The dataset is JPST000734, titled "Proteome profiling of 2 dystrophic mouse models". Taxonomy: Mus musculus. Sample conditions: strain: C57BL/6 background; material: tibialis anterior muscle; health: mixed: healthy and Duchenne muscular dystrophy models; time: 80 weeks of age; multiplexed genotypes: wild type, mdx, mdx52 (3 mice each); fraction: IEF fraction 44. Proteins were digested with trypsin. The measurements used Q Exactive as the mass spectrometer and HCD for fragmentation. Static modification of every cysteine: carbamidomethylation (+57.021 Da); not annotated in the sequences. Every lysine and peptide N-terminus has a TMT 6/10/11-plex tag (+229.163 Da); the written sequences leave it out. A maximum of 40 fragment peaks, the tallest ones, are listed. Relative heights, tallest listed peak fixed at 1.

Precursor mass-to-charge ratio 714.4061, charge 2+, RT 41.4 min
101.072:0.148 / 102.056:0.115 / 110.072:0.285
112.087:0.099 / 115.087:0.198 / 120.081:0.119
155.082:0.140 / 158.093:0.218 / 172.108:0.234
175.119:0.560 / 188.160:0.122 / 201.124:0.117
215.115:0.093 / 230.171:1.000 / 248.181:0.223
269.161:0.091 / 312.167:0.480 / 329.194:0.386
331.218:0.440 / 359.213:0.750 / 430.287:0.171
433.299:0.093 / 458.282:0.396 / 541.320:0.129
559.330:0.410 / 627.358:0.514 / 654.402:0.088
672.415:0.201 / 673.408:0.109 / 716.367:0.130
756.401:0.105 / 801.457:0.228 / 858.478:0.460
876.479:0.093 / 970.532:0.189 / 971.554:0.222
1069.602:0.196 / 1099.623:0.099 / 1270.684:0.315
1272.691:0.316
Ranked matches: {"EVTIEGLQPGR": "almost certain"}
Mods: only the fixed ones
Molecular formula: C59[13C]4H107N16[15N]O20
Monoisotopic mass: 1426.7983 Da
Error: -0.4 ppm
Share of listed intensity explained: 75%
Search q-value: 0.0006
Neutral mass: 1426.798 Da
Matched peaks:
101.072:0.148 Q immonium / 102.056:0.115 E immonium / 110.072:0.285 ?
112.087:0.099 R-NH3 immonium / 115.087:0.198 ? / 120.081:0.119 ?
155.082:0.140 internal PG / 158.093:0.218 y1-NH3 / 172.108:0.234 ?
175.119:0.560 y1 / 188.160:0.122 ? / 201.124:0.117 internal VT
215.115:0.093 y2-NH3 / 230.171:1.000 tag ion / 248.181:0.223 ?
269.161:0.091 ? / 312.167:0.480 y3-NH3 / 329.194:0.386 y3
331.218:0.440 a1 / 359.213:0.750 b1 / 430.287:0.171 a2
433.299:0.093 ? / 458.282:0.396 b2 / 541.320:0.129 b3-H2O
559.330:0.410 b3 / 627.358:0.514 y6 / 654.402:0.088 b4-H2O
672.415:0.201 b4 / 673.408:0.109 ? / 716.367:0.130 ?
756.401:0.105 y7 / 801.457:0.228 b5 / 858.478:0.460 b6
876.479:0.093 ? / 970.532:0.189 y9 / 971.554:0.222 ?
1069.602:0.196 y10 / 1099.623:0.099 b8 / 1270.684:0.315 ?
1272.691:0.316 ?